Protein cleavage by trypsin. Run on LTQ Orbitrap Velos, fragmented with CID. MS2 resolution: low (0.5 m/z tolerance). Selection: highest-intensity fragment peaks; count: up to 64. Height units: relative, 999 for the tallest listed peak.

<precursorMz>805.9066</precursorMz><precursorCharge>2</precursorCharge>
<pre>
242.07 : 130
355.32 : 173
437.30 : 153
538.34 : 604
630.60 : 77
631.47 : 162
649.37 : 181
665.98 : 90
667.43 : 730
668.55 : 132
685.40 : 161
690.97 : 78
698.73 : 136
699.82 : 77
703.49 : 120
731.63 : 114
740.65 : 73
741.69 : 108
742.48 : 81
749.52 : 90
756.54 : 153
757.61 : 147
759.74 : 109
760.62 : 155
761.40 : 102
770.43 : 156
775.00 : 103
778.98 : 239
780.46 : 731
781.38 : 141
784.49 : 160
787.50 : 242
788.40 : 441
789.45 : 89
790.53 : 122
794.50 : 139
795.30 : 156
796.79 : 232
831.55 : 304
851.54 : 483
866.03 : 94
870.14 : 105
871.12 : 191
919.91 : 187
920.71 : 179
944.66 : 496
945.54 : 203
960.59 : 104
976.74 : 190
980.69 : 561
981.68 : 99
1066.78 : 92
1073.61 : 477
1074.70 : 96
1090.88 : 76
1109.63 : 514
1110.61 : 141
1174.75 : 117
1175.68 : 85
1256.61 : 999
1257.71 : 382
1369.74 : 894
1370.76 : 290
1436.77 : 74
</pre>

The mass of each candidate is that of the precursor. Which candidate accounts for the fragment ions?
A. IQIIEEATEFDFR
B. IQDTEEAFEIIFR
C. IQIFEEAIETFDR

Best fit: C
Count the b and y ions that match: 9 for A, 6 for B and 20 for C.

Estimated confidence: almost certain, 99%
Ions assigned: b3 = 355.32; y3 = 437.30; y4 = 538.34; b5 = 631.47; y5-H2O = 649.37; y5 = 667.43; y5 isotope = 668.55; y11++ = 685.40; y12-H2O++ = 740.65; y12++ = 749.52; b6 = 760.62; y6 = 780.46; y6 isotope = 781.38; b7 = 831.55; y7 = 851.54; b8 = 944.66; b8 isotope = 945.54; y8 = 980.69; y8 isotope = 981.68; b9 = 1073.61; b9 isotope = 1074.70; y9 = 1109.63; y9 isotope = 1110.61; b10 = 1174.75; b10 isotope = 1175.68; y10 = 1256.61; y10 isotope = 1257.71; y11 = 1369.74; y11 isotope = 1370.76; b12 = 1436.77